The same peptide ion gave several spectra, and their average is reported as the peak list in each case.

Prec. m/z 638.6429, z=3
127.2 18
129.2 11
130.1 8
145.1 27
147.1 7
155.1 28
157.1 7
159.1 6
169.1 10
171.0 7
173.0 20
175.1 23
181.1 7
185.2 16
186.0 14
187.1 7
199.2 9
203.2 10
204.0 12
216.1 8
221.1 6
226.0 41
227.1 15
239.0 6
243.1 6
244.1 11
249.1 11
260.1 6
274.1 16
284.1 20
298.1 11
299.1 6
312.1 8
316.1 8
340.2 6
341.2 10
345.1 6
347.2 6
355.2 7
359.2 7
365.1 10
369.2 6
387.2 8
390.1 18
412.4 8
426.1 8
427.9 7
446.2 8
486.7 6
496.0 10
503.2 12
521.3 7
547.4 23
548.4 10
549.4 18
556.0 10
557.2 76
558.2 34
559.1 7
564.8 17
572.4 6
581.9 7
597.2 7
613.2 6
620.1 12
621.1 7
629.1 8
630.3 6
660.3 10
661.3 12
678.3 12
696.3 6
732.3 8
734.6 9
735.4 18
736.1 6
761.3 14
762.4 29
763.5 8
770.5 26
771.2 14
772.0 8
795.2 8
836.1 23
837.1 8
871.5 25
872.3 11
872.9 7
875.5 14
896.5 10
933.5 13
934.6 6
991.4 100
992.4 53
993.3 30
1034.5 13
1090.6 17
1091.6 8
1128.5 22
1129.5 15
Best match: ATAMALVQHPVVNC[Carbamidomethyl]SC[Carbamidomethyl]R (99%)
Modified residues: carbamidomethylation on C14 and carbamidomethylation on C16; Calculated monoisotopic mass: 1912.9070 Da; Backbone bonds with an ion: 9 of 16
Ions assigned: y(1) 175.1, y(5) 696.3, y(6) 795.2, y(8) 991.4, y(9) 1128.5, y(9) 2+ 564.8, y(13) 2+ 770.5, y(14) 2+ 836.1, y(15) 2+ 871.5, b(2) 173.0, b(3) 244.1, b(5) 446.2, y(1)-H2O 157.1, b(2)-H2O 155.1, b(3)-H2O 226.0, a(2) 145.1, a(3) 216.1, y(8) isotope 992.4, y(9) isotope 1129.5

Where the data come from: Sample origin: Zea mays. Fragmentation method: HCD. The fragment scans are low resolution (about ±0.5 m/z).